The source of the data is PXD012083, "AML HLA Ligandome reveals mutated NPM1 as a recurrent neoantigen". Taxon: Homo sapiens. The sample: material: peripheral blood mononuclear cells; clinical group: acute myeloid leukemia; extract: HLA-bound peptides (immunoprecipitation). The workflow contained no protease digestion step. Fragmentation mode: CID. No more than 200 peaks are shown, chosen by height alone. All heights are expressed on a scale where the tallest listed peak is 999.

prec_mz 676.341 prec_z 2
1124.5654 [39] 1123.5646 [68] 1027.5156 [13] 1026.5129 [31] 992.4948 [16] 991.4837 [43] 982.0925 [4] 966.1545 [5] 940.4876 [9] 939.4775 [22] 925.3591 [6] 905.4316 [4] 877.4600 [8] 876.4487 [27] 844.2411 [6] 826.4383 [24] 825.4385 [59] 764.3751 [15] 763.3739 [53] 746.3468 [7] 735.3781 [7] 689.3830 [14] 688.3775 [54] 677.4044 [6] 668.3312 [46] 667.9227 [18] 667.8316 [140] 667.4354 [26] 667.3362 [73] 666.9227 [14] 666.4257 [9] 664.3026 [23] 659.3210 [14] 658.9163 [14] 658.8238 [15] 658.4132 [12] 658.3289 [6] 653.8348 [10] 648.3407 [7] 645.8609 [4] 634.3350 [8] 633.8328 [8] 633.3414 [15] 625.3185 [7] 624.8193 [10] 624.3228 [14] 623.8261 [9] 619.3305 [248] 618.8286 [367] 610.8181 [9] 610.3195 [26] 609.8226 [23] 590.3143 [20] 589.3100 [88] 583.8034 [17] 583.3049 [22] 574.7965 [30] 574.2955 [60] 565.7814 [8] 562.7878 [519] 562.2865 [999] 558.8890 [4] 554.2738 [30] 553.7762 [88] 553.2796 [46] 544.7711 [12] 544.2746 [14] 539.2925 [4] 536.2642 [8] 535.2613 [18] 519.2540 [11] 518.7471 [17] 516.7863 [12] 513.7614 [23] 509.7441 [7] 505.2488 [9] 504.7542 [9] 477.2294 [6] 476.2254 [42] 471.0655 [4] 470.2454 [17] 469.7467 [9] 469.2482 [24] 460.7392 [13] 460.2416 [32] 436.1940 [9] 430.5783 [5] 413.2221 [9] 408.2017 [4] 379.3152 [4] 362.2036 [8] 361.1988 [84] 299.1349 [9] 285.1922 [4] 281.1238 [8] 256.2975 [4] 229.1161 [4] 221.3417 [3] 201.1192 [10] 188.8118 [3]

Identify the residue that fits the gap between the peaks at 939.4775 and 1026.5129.
Observed difference: 87.0354. Matching residue: serine (S). Residue mass: 87.0320.

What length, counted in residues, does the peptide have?
Number of residues: 11.

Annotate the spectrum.
y2 361.1988, y3 476.2254, y4 589.3100, y5 688.3775, y6 825.4385, y6^2 413.2221, y7 939.4775, y7^2 470.2454, y8 1026.5129, y8^2 513.7614, y9 1123.5646, y9^2 562.2865, y10^2 618.8286, b2 229.1161, b6 664.3026, b7 763.3739, b9 991.4837, b10^2 574.2955, y8-H2O^2 504.7542, y8-NH3^2 505.2488, y9-H2O^2 553.2796, y9-NH3^2 553.7762, y10-H2O^2 609.8226, y10-NH3^2 610.3195, b7-NH3 746.3468, b10-NH3^2 565.7814, a7 735.3781, precursor-H2O^2 667.3362, precursor-NH3^2 667.8316, internal PSN-H2O 281.1238, internal PSN 299.1349, internal PSNH 436.1940, internal PSNHV 535.2613, y2 iso1 362.2036, y3 iso1 477.2294, internal PSNHV iso1 536.2642, y9-NH3^2 iso1 554.2738, y9^2 iso1 562.7878, b10^2 iso1 574.7965, y4 iso1 590.3143, y10-NH3^2 iso1 610.8181, y10^2 iso1 619.3305, precursor-NH3^2 iso1 668.3312, y5 iso1 689.3830, b7 iso1 764.3751, y6 iso1 826.4383, y7 iso1 940.4876, b9 iso1 992.4948, y8 iso1 1027.5156, y9 iso1 1124.5654

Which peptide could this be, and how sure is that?
- DLPSNHVIDRW - 99%

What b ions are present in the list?
b2, b6, b7, b9 and b10.

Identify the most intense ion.
Peak at m/z 562.2865, assigned y9^2: the last 9 residues (PSNHVIDRW), charge 2+.

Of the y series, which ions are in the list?
y2, y3, y4, y5, y6, y7, y8, y9 and y10.

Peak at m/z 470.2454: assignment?
The ion at m/z 470.2454 is y7^2, corresponding to the last 7 residues (NHVIDRW), charge 2+.